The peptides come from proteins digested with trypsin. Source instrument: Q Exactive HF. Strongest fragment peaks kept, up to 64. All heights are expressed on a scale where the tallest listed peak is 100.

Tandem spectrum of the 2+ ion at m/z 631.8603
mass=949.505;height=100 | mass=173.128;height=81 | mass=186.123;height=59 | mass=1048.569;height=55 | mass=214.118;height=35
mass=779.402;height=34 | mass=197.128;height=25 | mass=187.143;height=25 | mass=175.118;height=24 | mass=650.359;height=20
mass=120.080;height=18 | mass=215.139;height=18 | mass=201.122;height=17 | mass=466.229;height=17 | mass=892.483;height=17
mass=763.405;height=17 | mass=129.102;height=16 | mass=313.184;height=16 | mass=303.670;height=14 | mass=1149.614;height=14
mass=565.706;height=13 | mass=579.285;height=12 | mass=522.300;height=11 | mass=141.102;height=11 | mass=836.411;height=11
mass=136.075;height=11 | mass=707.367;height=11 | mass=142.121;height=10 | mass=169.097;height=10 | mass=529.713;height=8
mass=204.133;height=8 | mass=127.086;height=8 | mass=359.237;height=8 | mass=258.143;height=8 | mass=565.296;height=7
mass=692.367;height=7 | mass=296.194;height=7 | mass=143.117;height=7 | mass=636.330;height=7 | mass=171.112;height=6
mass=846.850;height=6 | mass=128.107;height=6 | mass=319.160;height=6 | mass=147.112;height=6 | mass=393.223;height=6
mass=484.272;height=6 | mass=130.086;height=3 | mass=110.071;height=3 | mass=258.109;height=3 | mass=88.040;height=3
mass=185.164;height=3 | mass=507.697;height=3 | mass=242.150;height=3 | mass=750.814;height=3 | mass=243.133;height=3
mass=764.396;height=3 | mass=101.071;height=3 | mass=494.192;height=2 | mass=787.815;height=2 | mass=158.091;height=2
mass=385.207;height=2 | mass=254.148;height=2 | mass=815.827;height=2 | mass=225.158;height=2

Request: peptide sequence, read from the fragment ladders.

From precursor m/z 631.8603 and charge 2+, the neutral mass comes to 1261.706 Da.

y fragments, read from the C-terminus, starting with one water and one proton (19.018):
y1 175.118: +156.100 = R
y3 359.237: +184.119 = perhaps A + L/I (order unknown)
y4 522.300: +163.063 = Y
y5 650.359: +128.059 = Q
y6 779.402: +129.043 = E
y7 892.483: +113.081 = L/I
y8 949.505: +57.022 = G
y9 1048.569: +99.064 = V
y10 1149.614: +101.045 = T
From the end of the y ladder to the whole peptide (MH+): 113.10 = L/I

Putting the steps together: LTVGLEQY[184.119 Da]R. This is not a full sequence. Each L may be isoleucine.

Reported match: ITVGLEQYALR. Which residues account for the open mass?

184.119: AL, 184.121 by calculation
Peptide mass: 1261.703 Da (calculated).

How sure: 0.99
Annotation: 175.118 -> y(1), 359.237 -> y(3), 522.300 -> y(4), 650.359 -> y(5), 779.402 -> y(6), 892.483 -> y(7), 949.505 -> y(8), 1048.569 -> y(9), 1149.614 -> y(10), 215.139 -> b(2), 158.091 -> y(1)-NH3, 197.128 -> b(2)-H2O, 296.194 -> b(3)-H2O, 187.143 -> a(2), 143.117 -> internal GL-CO, 171.112 -> internal GL, 173.128 -> internal TV-CO, 201.122 -> internal TV, 243.133 -> internal LE, 258.109 -> internal EQ, 258.143 -> internal TVG, 101.071 -> immonium Q, 136.075 -> immonium Y
Further peaks fit a co-eluting peptide: NVVLEAAVFDGK [z=2] - 147.112 -> y(1), 204.133 -> y(2), 214.118 -> b(2), 313.184 -> b(3), 319.160 -> y(3), 466.229 -> y(4), 565.296 -> y(5), 636.330 -> y(6), 707.367 -> y(7), 836.411 -> y(8)